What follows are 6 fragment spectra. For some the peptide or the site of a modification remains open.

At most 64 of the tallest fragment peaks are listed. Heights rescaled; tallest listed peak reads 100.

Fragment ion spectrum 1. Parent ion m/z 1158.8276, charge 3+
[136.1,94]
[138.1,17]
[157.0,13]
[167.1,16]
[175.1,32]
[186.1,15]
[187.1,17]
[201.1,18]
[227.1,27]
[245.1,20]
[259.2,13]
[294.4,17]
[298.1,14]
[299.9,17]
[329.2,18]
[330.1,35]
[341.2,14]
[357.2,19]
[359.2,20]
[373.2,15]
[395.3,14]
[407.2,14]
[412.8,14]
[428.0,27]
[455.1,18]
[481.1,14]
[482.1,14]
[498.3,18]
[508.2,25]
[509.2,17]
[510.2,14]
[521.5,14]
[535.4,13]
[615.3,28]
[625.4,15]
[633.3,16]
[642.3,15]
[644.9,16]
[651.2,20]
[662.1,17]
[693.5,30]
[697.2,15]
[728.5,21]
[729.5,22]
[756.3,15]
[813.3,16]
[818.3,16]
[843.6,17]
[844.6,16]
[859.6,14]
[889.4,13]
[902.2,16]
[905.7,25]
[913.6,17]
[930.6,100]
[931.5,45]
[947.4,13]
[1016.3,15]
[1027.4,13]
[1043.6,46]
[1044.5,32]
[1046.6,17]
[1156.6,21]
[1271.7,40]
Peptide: unknown

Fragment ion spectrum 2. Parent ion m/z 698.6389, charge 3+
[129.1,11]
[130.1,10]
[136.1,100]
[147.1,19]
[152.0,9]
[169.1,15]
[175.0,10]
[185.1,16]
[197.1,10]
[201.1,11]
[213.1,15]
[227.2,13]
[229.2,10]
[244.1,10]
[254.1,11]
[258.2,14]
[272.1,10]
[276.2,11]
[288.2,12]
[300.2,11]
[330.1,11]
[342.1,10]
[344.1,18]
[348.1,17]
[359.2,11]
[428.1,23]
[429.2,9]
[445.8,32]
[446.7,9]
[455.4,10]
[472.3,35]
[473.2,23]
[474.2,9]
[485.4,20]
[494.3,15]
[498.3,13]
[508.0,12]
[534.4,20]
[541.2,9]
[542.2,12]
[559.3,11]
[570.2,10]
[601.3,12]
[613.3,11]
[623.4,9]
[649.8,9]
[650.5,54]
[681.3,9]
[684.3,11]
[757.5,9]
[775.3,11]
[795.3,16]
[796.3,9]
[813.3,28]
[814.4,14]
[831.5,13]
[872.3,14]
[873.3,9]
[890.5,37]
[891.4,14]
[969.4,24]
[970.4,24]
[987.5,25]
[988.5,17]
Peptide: ASLS(+79.97)PMDEPVPDSESPVEK, probability 60%; else ASLSPMDEPVPDS(+79.97)ESPVEK, probability 20%; else ASLSPMDEPVPDSES(+79.97)PVEK, probability 15%
Too few site-determining ions to place the modification firmly.
Peaks accounted for, taking the likeliest candidate:
m/z 129.1: y1-H2O
m/z 147.1: y1
m/z 244.1: a3
m/z 254.1: b3-H2O
m/z 258.2: y2-H2O
m/z 272.1: b3
m/z 276.2: y2
m/z 445.8: y8 2+
m/z 472.3: y4
m/z 494.3: y9 2+
m/z 559.3: y5
m/z 684.3: b7-H3PO4
m/z 775.3: y7
m/z 813.3: b8-H3PO4
m/z 814.4: b8-H3PO4 13C
m/z 890.5: y8
m/z 891.4: y8 13C
m/z 987.5: y9
m/z 988.5: y9 13C

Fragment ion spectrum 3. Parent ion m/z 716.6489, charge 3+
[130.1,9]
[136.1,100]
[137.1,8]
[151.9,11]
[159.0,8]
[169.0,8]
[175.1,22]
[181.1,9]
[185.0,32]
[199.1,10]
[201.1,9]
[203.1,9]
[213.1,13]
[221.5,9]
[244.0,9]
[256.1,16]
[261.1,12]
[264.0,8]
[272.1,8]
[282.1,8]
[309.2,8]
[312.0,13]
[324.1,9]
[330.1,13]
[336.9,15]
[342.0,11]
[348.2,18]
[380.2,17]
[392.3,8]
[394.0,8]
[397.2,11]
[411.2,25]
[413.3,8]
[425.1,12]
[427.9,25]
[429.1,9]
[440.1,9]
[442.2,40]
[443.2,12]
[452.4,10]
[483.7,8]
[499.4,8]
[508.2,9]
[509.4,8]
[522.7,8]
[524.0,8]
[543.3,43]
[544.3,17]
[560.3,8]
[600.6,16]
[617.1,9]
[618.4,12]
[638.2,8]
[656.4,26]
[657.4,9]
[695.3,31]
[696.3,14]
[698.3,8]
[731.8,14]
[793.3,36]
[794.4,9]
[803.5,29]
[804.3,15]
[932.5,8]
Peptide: DSAPTT(+79.97)PTS(+79.97)PTEFLTPGLR, probability 30%; else DSAPTT(+79.97)PTSPT(+79.97)EFLTPGLR, probability 10%; else DSAPTTPTS(+79.97)PT(+79.97)EFLTPGLR, probability 10%; else DSAPTTPT(+79.97)S(+79.97)PTEFLTPGLR, probability 10%
Too few site-determining ions to place the modification firmly.
Peaks accounted for, taking the likeliest candidate:
m/z 175.1: y1
m/z 185.0: b2-H2O
m/z 203.1: b2
m/z 256.1: b3-H2O
m/z 272.1: y5 2+
m/z 442.2: y4
m/z 443.2: y4 13C
m/z 543.3: y5
m/z 544.3: y5 13C
m/z 656.4: y6
m/z 657.4: y6 13C
m/z 803.5: y7 or b14 2+
m/z 932.5: y8

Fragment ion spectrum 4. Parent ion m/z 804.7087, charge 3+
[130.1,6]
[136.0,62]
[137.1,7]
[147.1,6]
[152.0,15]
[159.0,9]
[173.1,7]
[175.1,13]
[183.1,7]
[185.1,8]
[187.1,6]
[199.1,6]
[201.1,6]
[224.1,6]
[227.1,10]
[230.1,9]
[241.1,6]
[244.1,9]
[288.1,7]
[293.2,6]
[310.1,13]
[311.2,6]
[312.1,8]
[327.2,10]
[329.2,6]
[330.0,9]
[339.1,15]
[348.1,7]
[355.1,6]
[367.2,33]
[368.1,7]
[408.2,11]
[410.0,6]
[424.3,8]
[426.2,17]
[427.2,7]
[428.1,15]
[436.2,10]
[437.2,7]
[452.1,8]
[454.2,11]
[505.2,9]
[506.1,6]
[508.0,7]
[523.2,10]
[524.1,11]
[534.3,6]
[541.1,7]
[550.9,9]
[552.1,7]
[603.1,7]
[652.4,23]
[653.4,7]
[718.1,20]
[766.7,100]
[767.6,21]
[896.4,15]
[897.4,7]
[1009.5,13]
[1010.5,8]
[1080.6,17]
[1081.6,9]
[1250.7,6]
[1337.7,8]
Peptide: (-17.03)-QES(+79.97)GSSLEPPSGLALEDGAHVLR, probability 65%; else (-17.03)-QESGS(+79.97)SLEPPSGLALEDGAHVLR, probability 25%; else (-17.03)-QESGSS(+79.97)LEPPSGLALEDGAHVLR, probability 5%
Too few site-determining ions to place the modification firmly.
Peaks accounted for, taking the likeliest candidate:
m/z 175.1: y1
m/z 224.1: b2-NH3
m/z 241.1: b2
m/z 288.1: y2
m/z 310.1: b3-H3PO4
m/z 367.2: b4-H3PO4
m/z 368.1: b4-H3PO4 13C
m/z 408.2: b3
m/z 454.2: b5-H3PO4
m/z 524.1: a5 or y4
m/z 652.4: y6
m/z 718.1: y14 2+
m/z 766.7: y15 2+
m/z 896.4: y8
m/z 897.4: y8 13C
m/z 1009.5: y9
m/z 1010.5: y9 13C
m/z 1080.6: y10
m/z 1081.6: y10 13C
m/z 1250.7: y12
m/z 1337.7: y13

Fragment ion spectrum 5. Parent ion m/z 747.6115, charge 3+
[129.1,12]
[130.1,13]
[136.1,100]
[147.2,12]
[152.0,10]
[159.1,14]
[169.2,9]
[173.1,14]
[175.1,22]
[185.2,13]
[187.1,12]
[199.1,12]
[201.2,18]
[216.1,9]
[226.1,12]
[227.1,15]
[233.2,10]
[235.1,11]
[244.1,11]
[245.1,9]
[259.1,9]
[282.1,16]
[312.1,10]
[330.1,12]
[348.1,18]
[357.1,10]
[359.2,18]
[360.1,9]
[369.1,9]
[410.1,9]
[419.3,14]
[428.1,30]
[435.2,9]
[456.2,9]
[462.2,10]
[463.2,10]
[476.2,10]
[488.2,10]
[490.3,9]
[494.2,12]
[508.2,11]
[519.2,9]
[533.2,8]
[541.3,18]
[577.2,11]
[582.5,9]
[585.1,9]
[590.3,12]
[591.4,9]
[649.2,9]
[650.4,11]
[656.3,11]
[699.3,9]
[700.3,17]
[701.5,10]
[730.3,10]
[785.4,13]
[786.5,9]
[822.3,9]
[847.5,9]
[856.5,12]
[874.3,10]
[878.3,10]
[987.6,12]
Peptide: unassigned

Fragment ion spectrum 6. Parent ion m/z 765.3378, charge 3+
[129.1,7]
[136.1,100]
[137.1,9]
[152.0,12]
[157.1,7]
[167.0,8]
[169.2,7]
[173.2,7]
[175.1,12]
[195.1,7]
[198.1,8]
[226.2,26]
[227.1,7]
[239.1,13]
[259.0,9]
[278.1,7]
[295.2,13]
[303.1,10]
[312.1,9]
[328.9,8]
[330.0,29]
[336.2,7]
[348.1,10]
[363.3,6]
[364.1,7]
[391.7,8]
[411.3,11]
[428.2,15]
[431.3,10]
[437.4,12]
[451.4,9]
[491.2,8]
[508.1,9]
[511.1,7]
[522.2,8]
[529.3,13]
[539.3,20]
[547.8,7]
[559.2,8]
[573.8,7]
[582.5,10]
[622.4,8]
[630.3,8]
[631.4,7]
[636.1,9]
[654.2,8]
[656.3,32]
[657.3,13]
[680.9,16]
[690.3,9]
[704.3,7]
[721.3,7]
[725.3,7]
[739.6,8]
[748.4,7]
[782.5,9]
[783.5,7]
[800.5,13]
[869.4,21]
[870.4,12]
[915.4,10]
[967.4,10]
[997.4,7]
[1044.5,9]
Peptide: LSPQGQQPVS(+79.97)PQSGS(+79.97)PQQQR, probability 80%; else LSPQGQQPVS(+79.97)PQS(+79.97)GSPQQQR, probability 15%
Too few site-determining ions to place the modification firmly.
Peaks accounted for, taking the likeliest candidate:
m/z 152.0: y2 2+
m/z 157.1: y1-H2O
m/z 173.2: a2
m/z 175.1: y1
m/z 303.1: y2
m/z 363.3: y6-H3PO4 2+
m/z 391.7: y7-H3PO4 2+
m/z 431.3: y3
m/z 547.8: y10-H3PO4 2+
m/z 559.2: y4
m/z 656.3: y5
m/z 657.3: y5 13C
m/z 725.3: y6-H3PO4
m/z 869.4: y8-H3PO4
m/z 870.4: y8-H3PO4 13C
m/z 967.4: y8
m/z 997.4: y9-H3PO4

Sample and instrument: Sample organism: Mus musculus. The peptides were measured on Orbitrap Fusion Lumos. Fragment m/z values are accurate only to about 0.5.